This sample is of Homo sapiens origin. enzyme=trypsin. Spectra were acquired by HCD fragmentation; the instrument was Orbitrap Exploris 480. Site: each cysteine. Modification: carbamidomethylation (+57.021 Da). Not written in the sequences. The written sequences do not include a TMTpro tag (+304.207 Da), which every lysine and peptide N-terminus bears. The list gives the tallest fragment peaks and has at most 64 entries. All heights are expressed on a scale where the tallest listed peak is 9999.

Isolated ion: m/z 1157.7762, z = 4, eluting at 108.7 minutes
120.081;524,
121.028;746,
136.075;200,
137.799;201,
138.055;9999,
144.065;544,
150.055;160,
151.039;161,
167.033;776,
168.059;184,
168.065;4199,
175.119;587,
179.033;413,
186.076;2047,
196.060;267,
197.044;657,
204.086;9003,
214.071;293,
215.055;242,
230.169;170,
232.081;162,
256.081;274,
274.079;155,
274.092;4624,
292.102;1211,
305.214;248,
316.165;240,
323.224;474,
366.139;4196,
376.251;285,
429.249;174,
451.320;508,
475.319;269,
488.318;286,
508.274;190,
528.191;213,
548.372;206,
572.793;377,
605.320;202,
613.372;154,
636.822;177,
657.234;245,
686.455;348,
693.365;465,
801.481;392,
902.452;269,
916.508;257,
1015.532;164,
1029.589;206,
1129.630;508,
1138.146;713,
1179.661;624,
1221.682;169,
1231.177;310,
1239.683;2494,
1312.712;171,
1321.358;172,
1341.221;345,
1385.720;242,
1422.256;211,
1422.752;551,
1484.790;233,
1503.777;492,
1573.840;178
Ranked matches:
#1 AVNITSENLIDDVVSLIR, glycosylated (about 2353 Da of glycan, composition uncertain) (0.90)
Precursor neutral mass: 4627.076 Da
Interpreted peaks: [(138.055, "HexNAc fragment oxonium"), (204.086, "HexNAc oxonium"), (168.065, "HexNAc-2H2O oxonium"), (366.139, "HexHexNAc oxonium"), (1239.683, "y11-NH3"), (186.076, "HexNAc-H2O oxonium"), (1138.146, "Y0++"), (175.119, "y1"), (1422.752, "Y3++ isotope"), (144.065, "HexNAc fragment oxonium"), (801.481, "y7"), (686.455, "y6"), (1341.221, "Y2++"), (488.318, "y4"), (376.251, "b1"), (475.319, "b2"), (916.508, "y8"), (305.214, "tag ion"), (528.191, "Hex2HexNAc oxonium"), (1422.256, "Y3++"), (1029.589, "y9"), (1573.840, "y14")]